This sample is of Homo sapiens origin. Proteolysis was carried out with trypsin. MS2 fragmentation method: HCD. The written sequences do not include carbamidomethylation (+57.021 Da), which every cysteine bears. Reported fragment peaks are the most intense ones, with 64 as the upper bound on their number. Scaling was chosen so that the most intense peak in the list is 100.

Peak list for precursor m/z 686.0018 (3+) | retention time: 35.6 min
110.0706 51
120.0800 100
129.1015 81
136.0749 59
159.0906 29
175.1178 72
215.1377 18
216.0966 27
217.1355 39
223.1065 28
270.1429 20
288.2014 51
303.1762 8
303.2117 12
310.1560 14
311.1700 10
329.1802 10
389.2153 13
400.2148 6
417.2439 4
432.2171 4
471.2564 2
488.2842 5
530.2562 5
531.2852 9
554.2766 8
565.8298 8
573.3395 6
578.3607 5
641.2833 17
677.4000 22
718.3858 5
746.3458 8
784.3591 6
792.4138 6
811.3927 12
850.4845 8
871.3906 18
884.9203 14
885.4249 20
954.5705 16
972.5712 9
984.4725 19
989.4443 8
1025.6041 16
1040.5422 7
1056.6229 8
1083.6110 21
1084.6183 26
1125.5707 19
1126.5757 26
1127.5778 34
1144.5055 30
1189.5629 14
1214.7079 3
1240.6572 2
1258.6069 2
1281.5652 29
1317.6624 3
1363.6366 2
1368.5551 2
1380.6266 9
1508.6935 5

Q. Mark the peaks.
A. 175.1178 [y1]; 554.2766 [y4]; 784.3591 [y6]; 871.3906 [y7]; 984.4725 [y8]; 1144.5055 [y9]; 1281.5652 [y10]; 641.2833 [y10²⁺]; 1380.6266 [y11]; 1508.6935 [y12]; 811.3927 [y13²⁺]; 884.9203 [y14²⁺]; 270.1429 [b3-H2O]; 389.2153 [int. FIQ]; 488.2842 [int. VFIQ]; 110.0706 [imm. H]; 120.0800 [imm. F]; 885.4249 [y14²⁺ 13C]

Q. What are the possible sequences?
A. TSVFIQVHCISTEFTMR
Probability correct: 0.99
Alternatives: nothing close

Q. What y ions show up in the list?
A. y1, y4, y6, y7, y8, y9, y10, y11, y12, y13 and y14.